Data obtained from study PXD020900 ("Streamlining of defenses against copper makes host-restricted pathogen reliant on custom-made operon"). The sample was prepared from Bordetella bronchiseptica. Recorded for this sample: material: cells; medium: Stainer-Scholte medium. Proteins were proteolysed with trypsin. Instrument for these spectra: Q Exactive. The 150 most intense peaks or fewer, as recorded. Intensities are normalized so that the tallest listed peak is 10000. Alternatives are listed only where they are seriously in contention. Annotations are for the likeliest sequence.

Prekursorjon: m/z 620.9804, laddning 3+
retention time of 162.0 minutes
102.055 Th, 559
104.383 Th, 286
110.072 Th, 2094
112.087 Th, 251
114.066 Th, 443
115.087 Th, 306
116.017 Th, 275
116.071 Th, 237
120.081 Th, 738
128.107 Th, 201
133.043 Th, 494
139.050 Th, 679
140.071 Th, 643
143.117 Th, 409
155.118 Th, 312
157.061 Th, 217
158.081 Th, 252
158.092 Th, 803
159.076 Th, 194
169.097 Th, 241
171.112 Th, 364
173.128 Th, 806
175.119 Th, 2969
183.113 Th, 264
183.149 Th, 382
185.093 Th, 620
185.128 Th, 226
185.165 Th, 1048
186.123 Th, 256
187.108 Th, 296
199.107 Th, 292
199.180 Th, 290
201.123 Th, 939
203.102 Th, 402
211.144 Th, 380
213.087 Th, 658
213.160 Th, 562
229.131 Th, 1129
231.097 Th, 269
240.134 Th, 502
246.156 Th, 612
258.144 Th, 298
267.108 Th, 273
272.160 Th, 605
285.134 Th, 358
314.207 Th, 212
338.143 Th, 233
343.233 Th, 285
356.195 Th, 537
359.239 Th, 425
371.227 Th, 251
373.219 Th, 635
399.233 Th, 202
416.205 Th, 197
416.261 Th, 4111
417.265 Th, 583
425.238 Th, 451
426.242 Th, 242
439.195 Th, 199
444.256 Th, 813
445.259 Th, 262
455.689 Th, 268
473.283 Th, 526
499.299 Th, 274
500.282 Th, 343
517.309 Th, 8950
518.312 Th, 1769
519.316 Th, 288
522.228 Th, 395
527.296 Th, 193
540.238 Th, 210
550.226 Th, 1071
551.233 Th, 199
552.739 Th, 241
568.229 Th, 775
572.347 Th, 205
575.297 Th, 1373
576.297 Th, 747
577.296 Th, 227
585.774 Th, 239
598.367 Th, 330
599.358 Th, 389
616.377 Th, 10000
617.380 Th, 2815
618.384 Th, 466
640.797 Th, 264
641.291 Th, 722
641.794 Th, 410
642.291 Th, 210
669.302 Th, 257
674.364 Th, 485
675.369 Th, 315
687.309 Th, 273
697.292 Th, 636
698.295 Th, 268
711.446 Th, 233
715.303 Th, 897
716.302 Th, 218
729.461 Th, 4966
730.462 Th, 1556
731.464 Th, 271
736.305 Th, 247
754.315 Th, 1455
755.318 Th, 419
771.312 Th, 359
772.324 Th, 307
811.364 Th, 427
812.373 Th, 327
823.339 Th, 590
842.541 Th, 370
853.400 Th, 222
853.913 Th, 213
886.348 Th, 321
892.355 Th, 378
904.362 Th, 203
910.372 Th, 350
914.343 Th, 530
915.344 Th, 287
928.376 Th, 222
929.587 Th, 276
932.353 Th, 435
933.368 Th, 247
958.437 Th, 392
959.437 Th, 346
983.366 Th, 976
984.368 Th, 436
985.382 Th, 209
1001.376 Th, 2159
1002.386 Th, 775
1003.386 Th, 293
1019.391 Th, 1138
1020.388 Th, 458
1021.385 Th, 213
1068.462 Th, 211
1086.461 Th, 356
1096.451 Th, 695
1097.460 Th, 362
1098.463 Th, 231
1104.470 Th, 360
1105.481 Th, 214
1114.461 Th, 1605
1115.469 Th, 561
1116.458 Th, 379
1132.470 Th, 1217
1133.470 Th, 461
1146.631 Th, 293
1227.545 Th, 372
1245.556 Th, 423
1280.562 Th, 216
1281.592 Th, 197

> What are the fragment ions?
* 175.119 = y1 +R
* 246.156 = y2 +A
* 359.239 = y3 +I
* 416.261 = y4 +G
* 517.309 = y5 +T
* 616.377 = y6 +V
* 729.461 = y7 +I
* 842.541 = y8 +L
* 1146.631 = y11 +GC[+57.0215]S
* 231.097 = b2 +ET
* 715.303 = b6
* 932.353 = b8 +GC[+57.0215]
* 1019.391 = b9 +S
* 1132.470 = b10 +L
* 1245.556 = b11 +I
* 158.092 = y1-NH3
* 229.131 = y2-NH3
* 399.233 = y4-NH3
* 499.299 = y5-H2O
* 500.282 = y5-NH3
* 598.367 = y6-H2O
* 711.446 = y7-H2O
* 213.087 = b2-H2O
* 550.226 = b5-H2O
* 697.292 = b6-H2O
* 754.315 = b7-H2O
* 914.343 = b8-H2O
* 1001.376 = b9-H2O
* 1114.461 = b10-H2O
* 1227.545 = b11-H2O
* 102.055 = a1
* 203.102 = a2
* 687.309 = a6
* 904.362 = a8
* 1104.470 = a10
* 143.117 = int GI-CO
* 159.076 = int TG
* 171.112 = int GI
* 173.128 = int SL-CO
* 183.113 = int SL-H2O
* 185.128 = int IA
* 185.165 = int IV-CO
* 201.123 = int SL
* 213.160 = int IV
* 240.134 = int VTG-H2O
* 258.144 = int VTG
* 267.108 = int EH
* 272.160 = int TGI
* 285.134 = int HF
* 314.207 = int SLI
* 338.143 = int AEH
* 371.227 = int IVTG
* 439.195 = int TAEH
* 110.072 = H immonium
* 112.087 = R-NH3 immonium
* 120.081 = F immonium
* 133.043 = C(cam) immonium
* 417.265 = y4 isotope
* 518.312 = y5 isotope
* 519.316 = y5 2nd isotope
* 551.233 = b5-H2O isotope
* 617.380 = y6 isotope
* 618.384 = y6 2nd isotope
* 698.295 = b6-H2O isotope
* 716.302 = b6 isotope
* 730.462 = y7 isotope
* 731.464 = y7 2nd isotope
* 755.318 = b7-H2O isotope
* 915.344 = b8-H2O isotope
* 1002.386 = b9-H2O isotope
* 1003.386 = b9-H2O 2nd isotope
* 1020.388 = b9 isotope
* 1021.385 = b9 2nd isotope
* 1105.481 = a10 isotope
* 1115.469 = b10-H2O isotope
* 1133.470 = b10 isotope

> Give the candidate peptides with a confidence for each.
ETAEHFGC[+57.0215]SLIVTGIAR 0.99
Likely co-fragmented peptide: AGARPDQDFHGQPLVDVVMAPTR/4 at m/z 620.06, with y3 373.219, y4 444.256, y5 575.297, y6 674.364, b8 811.364, b9 958.437